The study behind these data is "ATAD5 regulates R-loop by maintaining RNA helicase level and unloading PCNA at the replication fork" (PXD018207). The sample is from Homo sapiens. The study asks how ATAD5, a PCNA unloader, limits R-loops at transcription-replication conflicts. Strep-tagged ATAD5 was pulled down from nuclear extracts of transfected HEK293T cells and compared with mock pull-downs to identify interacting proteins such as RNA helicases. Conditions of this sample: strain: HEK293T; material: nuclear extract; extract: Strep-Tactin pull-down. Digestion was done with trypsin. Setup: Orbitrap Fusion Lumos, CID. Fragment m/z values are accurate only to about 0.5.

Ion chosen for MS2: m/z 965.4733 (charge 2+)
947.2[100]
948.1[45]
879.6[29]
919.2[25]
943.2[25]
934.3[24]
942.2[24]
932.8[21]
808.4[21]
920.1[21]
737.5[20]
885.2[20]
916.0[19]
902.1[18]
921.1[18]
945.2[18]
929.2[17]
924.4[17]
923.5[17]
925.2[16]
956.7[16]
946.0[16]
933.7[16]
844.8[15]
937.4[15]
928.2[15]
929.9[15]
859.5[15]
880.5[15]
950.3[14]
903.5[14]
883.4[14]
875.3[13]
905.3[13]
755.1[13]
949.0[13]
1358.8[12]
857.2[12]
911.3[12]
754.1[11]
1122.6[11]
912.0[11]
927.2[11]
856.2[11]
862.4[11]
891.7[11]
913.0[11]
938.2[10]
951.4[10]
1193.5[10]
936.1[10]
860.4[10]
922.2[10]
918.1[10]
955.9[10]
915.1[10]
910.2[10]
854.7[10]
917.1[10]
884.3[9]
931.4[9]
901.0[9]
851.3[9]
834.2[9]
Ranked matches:
#1 LESELC[+47.9847]SLQAALEGYKK (long shot)
Matched peaks:
737.5 → y6
808.4 → y7
879.6 → y8
1358.8 → y12
923.5 → b8
1122.6 → b10
1193.5 → b11
956.7 → precursor-H2O 2+
880.5 → y8 13C